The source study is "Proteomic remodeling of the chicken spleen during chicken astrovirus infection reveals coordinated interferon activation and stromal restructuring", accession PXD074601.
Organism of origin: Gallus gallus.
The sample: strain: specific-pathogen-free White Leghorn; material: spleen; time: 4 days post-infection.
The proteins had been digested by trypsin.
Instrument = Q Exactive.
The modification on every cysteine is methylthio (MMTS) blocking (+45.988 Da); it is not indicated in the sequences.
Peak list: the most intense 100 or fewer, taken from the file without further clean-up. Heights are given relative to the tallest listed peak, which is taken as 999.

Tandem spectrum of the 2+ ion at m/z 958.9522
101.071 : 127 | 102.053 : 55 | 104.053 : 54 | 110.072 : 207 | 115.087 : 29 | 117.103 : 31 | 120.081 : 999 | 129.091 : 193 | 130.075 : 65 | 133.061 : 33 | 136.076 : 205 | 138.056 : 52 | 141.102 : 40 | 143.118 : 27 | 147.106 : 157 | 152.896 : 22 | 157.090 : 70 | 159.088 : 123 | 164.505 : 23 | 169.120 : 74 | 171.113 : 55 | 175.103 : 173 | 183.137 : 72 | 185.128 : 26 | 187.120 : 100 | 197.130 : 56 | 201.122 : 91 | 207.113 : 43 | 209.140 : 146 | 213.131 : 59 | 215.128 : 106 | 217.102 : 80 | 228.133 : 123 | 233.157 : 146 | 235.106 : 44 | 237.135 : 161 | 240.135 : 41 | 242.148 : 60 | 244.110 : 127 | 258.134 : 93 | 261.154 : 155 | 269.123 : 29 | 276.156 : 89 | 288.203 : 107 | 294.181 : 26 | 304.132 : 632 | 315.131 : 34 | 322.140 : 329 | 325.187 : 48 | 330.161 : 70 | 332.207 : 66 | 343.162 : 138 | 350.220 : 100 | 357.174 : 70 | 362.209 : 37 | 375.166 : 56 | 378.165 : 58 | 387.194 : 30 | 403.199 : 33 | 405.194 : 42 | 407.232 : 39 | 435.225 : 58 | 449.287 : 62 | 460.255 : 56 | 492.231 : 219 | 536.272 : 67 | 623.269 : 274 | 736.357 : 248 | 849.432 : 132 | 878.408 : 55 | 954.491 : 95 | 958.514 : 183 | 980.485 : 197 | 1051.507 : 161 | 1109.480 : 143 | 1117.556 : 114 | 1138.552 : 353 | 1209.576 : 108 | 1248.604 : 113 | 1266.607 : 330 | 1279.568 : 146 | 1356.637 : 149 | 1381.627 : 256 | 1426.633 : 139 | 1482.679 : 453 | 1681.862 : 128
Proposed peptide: SSFLTDGASAMLLMSEEK [secure]
PTMs: none
Formula: C81H133N19O30S2
Calculated mass: 1915.8907 Da
Precursor mass error: -0.5 ppm
Explained intensity: 49%
Backbone bonds with an ion: 14 of 17
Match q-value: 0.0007
Protein: Trifunctional enzyme subunit beta, mitochondrial (HADHB, A0A8V0YB71)
Position in protein: 328-345
Precursor neutral mass: 1915.890 Da
Annotation:
ion	m/z
immonium M	104.053
immonium F	120.081
int(SF-28)	207.113
int(SF)	235.106
y2	276.156
b3-18	304.132
b3	322.140
int(FLT)	362.209
y3-18	387.194
int(SAML)	403.199
y3	405.194
a4	407.232
b4	435.225
y4	492.231
b5	536.272
y5	623.269
y6	736.357
y7	849.432
y8	980.485
y9	1051.507
y10	1138.552
y11	1209.576
y12-18	1248.604
y12	1266.607
y13	1381.627
y14	1482.679